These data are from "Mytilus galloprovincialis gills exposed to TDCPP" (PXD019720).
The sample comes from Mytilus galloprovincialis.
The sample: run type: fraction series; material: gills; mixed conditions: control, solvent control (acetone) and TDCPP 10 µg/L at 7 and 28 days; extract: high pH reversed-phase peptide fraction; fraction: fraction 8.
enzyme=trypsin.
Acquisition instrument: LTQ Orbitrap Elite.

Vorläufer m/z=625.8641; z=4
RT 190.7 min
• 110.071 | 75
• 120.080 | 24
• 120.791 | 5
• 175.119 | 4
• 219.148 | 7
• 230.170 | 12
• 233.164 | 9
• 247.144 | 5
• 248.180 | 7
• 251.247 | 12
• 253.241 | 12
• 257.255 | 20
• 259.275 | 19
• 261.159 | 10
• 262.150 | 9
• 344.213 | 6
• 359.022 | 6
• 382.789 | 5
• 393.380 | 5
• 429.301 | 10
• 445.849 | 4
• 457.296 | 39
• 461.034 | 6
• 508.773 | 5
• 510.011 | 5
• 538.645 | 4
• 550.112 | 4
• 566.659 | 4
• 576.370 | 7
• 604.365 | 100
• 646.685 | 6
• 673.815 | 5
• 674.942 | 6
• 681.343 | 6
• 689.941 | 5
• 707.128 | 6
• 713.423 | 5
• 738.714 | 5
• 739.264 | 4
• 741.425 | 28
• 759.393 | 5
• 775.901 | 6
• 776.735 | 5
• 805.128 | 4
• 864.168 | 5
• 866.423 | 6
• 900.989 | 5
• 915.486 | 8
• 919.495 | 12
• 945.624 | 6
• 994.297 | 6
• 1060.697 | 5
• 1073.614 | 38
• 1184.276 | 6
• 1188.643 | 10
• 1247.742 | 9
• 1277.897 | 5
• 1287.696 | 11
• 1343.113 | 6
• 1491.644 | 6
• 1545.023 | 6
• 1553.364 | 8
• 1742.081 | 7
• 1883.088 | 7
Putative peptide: [+229.1629]-NIFHLVFIVDPLDK[+229.1629]ESR
Certainty: confident
PTMs: a TMT 6/10/11-plex tag on the N-terminus and a TMT 6/10/11-plex tag on K14; Theoretical neutral mass: 2499.4255 Da; Precursor error: +0.7 ppm; Cleavages seen: 8 of 16; Protein match: UDP-glucose:glycoprotein glucosyltransferase (MGAL_10B055210, A0A8B6CDP2); Protein's organism: Mytilus galloprovincialis
Fragment ions:
imm H 110.071
imm F 120.080
y(1) 175.119
internal-VF-CO 219.148
cleaved tag 230.170
internal-IF-CO 233.164
internal-VF 247.144
internal-IF 261.159
y(2) 262.150
b(1) 344.213
a(2) 429.301
b(2) 457.296
a(3) 576.370
b(3) 604.365
b(4) 741.425
y(7) 1073.614
y(8) 1188.643